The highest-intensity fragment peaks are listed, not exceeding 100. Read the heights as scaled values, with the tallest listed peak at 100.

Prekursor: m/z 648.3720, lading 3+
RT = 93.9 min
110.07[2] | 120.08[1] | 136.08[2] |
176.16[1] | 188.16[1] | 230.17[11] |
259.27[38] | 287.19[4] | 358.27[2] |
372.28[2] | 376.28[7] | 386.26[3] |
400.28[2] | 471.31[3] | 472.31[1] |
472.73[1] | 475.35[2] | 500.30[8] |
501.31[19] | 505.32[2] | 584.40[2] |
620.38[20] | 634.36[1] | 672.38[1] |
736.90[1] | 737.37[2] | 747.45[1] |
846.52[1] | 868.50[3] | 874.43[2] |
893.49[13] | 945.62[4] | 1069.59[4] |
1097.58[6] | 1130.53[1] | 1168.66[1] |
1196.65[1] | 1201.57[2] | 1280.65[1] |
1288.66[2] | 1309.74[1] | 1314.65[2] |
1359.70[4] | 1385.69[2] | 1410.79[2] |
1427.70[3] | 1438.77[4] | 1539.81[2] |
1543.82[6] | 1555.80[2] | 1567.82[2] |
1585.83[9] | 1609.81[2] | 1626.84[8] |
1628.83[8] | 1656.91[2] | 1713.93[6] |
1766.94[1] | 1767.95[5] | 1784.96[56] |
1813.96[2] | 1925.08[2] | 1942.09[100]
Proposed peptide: (tmt)-GIALAGAYEVLEEK(tmt) and a sodium ion in place of a proton (+21.982 Da), position not fixed by the fragments (40%)
Precursor neutral mass: 1942.094 Da
Annotation: imm Y 136.08, whole tag 230.17, b1 287.19, y1-H2O 358.27, a2 372.28, y1 376.28, b2 400.28, b3 471.31, y2 505.32, b4 584.40, y3 634.36, y11^2+ 736.90, y4 747.45, y5 846.52, a9 1069.59, b9 1097.58, a10 1168.66, b10 1196.65, y9 1288.66, b11 1309.74, y10 1359.70, a12 1410.79, b12 1438.77, y12 1543.82, b13 1567.82, y13 1656.91

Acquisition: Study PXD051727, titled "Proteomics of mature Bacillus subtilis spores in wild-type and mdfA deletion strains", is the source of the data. The sample was sourced from Bacillus subtilis PY79. Recorded for this sample: strain: PY79; material: mature spores; extract: high pH reversed-phase peptide fraction; fraction: 3. Digestion: trypsin. Measurements were performed with Orbitrap Fusion as the instrument.